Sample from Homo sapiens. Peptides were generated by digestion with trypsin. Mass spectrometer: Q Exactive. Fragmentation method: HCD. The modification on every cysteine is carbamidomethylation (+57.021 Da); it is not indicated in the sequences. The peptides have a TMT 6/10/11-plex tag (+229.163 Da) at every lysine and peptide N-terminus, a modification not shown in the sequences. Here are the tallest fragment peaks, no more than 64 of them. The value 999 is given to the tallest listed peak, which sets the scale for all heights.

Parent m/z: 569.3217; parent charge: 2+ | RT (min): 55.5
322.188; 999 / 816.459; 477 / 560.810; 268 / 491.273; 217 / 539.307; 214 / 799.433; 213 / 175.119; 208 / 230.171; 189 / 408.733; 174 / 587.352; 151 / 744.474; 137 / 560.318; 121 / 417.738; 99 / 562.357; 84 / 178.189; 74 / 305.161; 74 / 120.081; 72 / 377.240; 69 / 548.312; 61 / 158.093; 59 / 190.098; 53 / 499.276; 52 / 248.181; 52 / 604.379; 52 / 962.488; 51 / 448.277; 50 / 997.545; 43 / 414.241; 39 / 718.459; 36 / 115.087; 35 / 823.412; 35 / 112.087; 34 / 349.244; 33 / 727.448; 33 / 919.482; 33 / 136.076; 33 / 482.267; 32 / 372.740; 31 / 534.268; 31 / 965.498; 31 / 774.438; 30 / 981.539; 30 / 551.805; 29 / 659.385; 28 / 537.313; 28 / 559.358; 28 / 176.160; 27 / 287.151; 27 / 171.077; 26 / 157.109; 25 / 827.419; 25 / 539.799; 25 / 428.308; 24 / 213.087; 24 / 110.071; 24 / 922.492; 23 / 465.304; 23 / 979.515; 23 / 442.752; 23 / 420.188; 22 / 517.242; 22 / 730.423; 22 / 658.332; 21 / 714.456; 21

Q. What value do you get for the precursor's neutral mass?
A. 1136.629 Da, from (m/z − 1.00728) × 2.

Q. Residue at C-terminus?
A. Arginine, i.e. R.

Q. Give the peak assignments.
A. y1 +R at 175.12 | y2 +F at 322.19 | y4 +PD at 534.27 | b1 +F at 377.24 | b2 +A at 448.28 | b3 +R at 604.38 | b5 +PD at 816.46 | b5^2 at 408.73 | b6^2 +F at 482.27 | y1-H2O at 157.11 | y1-NH3 at 158.09 | y2-NH3 at 305.16 | y3-NH3 at 420.19 | y4-NH3 at 517.24 | b3-NH3 at 587.35 | b5-NH3 at 799.43 | a1 at 349.24 | parent-H2O^2 at 560.32 | parent-NH3^2 at 560.81 | int(PD) at 213.09 | Imm-R-NH3 at 112.09 | Imm-F at 120.08 | whole tag at 230.17

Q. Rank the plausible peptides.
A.
#1 FARPDFR [high]

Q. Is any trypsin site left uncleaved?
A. No missed sites.

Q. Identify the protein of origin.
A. PRA1 family protein 3 (ARL6IP5, O75915), residues 21 to 27.

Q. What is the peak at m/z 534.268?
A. mz=534.268; ion=y4; description=the last 4 residues (PDFR), charge 1+